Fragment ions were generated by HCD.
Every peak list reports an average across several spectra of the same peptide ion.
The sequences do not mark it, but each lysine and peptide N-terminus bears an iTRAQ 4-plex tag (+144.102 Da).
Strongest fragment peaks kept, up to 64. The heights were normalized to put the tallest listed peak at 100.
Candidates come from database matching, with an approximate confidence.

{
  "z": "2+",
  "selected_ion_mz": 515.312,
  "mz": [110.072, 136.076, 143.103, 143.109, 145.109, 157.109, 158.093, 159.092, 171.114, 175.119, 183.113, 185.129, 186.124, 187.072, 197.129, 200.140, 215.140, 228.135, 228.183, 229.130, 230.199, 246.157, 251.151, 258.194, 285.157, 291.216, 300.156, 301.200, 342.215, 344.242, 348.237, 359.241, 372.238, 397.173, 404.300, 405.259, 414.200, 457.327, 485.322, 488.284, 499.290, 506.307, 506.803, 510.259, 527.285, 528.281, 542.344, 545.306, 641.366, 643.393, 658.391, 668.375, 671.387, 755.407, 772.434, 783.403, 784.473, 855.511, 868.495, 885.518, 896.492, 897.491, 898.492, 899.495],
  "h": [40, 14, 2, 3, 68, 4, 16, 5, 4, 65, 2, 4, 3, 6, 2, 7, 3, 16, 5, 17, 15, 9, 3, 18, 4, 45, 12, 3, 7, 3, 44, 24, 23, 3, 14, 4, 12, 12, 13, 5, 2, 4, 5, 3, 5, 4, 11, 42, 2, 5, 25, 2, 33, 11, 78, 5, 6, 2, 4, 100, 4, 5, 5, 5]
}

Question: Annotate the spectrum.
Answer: intact tag 145.109; y1-18 157.109; y1-17 158.093; int(LG) 171.114; y1 175.119; int(IA) 185.129; int(GE) 187.072; int(NL-28) 200.140; int(NL) 228.135; y2-17 229.130; a1 230.199; y2 246.157; b1 258.194; int(NLG) 285.157; int(LGE) 300.156; y3-17 342.215; a2 344.242; y3 359.241; b2 372.238; int(NLGE) 414.200; a3 457.327; b3 485.322; y4 488.284; precursor-18^2+ 506.307; precursor-17^2+ 506.803; y5-17 528.281; b4 542.344; y5 545.306; y6-17 641.366; a5 643.393; y6 658.391; b5 671.387; y7-17 755.407; y7 772.434; b6 784.473; b7 855.511

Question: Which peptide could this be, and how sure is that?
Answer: LNLGEIAR
Match confidence: near certain, 99%

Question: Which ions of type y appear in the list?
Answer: y1, y2, y3, y4, y5, y6 and y7.

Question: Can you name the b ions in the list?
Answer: b1, b2, b3, b4, b5, b6 and b7.